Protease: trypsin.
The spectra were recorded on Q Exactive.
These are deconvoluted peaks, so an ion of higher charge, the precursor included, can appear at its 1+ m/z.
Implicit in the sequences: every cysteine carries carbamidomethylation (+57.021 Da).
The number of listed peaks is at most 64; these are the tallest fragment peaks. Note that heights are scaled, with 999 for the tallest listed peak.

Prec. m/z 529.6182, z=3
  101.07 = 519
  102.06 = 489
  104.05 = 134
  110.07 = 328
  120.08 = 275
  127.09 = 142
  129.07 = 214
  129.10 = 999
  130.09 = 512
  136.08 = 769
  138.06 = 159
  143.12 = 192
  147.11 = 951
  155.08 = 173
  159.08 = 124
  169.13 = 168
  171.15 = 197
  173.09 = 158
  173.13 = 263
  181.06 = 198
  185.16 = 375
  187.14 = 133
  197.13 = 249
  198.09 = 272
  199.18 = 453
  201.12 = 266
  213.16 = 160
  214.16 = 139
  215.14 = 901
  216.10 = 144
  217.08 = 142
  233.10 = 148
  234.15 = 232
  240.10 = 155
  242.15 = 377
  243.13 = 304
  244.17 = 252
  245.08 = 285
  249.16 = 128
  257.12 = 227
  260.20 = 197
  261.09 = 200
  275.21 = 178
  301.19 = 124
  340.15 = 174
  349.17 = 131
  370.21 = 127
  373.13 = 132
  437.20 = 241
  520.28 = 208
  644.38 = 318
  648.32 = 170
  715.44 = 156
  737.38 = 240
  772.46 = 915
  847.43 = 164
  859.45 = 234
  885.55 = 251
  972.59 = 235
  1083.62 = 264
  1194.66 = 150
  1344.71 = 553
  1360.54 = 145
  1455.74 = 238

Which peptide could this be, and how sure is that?
IEDEQSLGAQLQKK
P(correct): 99%

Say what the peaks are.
[(101.07, "imm Q"), (102.06, "imm E"), (129.10, "y(1)-H2O"), (130.09, "y(1)-NH3"), (147.11, "y(1)"), (215.14, "a(2)"), (242.15, "internal LGA"), (243.13, "b(2)"), (257.12, "internal GAQ"), (275.21, "y(2)"), (340.15, "b(3)-H2O"), (370.21, "internal QLQ"), (373.13, "internal DEQ"), (715.44, "y(6)"), (737.38, "y(13)++"), (772.46, "y(7)"), (885.55, "y(8)"), (972.59, "y(9)"), (1083.62, "y(10)-NH3"), (1344.71, "y(12)"), (1455.74, "y(13)-H2O")]

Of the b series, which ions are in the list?
b2.

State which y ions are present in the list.
y1, y2, y6, y7, y8, y9, y12 and y13.